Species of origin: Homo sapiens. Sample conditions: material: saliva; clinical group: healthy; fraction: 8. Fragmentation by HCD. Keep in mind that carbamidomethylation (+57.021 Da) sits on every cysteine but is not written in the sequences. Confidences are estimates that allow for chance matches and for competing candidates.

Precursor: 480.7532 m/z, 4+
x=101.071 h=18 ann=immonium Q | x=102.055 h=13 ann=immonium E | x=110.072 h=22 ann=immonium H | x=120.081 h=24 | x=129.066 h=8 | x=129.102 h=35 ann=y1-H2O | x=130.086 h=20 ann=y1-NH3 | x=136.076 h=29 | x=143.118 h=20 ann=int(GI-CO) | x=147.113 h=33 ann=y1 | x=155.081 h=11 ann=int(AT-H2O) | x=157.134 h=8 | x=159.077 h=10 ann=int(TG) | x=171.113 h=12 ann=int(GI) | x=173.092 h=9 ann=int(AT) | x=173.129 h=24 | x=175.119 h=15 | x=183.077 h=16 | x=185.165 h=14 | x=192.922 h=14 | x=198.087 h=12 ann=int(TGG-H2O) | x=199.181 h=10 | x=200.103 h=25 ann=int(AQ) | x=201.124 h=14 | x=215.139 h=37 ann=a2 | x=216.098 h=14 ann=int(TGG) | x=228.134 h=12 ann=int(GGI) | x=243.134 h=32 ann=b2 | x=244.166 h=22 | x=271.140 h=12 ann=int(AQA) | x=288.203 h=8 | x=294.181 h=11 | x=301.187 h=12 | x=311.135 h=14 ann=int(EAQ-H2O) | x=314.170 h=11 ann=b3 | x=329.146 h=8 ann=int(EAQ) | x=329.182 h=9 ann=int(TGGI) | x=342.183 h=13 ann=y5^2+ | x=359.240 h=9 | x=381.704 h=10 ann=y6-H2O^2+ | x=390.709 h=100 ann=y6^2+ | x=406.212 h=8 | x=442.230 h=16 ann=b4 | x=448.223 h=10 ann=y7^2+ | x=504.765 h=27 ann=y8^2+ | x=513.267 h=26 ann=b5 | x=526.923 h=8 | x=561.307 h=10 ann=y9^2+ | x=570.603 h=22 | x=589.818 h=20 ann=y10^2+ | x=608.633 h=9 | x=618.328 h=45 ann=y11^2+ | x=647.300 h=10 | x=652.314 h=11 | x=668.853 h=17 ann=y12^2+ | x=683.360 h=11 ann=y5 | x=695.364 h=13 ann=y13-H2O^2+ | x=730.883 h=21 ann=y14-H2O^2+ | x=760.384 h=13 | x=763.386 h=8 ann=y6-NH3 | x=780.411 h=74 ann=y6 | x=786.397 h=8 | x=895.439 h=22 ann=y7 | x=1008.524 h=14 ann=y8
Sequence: LEAQAATGGIIDPHRNEK, probability 0.99
Modified residues: none; Formula: C81H134N26O28; Calculated mass: 1918.9861 Da; Error: -1.2 ppm; Intensity explained: 72%; Bonds covered: 13 of 17; Taxon: Homo sapiens; Measured neutral mass: 1918.984 Da; Residues the ladder does not order: L1-E2, H14-E17